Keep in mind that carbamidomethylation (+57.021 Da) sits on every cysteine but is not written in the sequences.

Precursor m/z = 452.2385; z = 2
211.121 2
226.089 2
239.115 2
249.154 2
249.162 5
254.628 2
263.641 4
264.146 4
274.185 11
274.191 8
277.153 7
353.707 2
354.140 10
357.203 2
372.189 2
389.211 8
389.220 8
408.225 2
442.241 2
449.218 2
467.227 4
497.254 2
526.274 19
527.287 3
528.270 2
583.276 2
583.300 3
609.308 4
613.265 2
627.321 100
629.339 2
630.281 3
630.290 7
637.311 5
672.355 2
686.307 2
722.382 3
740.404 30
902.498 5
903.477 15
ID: YLTHDVR, probability 99%
Elemental formula: C40H62N12O12
Error: +1.6 ppm
Share of listed intensity explained: 73%
Backbone bonds with an ion: 5 of 6
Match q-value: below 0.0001
Neutral mass: 902.462 Da
Residues whose order the peaks leave open: V6-R7
What each peak is:
* 274.185 = y2
* 389.211 = y3
* 526.274 = y4
* 263.641 = y4++
* 627.321 = y5
* 740.404 = y6
* 277.153 = b2
* 630.290 = b5
* 372.189 = y3-NH3
* 609.308 = y5-H2O
* 722.382 = y6-H2O
* 497.254 = b4-H2O
* 249.162 = a2
* 211.121 = internal TH-CO
* 239.115 = internal TH
* 354.140 = internal THD
* 467.227 = internal LTHD

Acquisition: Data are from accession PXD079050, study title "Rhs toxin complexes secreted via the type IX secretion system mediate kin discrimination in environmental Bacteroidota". Sample species: Chryseobacterium nematophagum. Conditions of this sample: material: culture supernatant (secreted proteins); time: overnight culture; extract: TCA precipitation. The peptides come from proteins digested with trypsin. Acquisition instrument: timsTOF HT.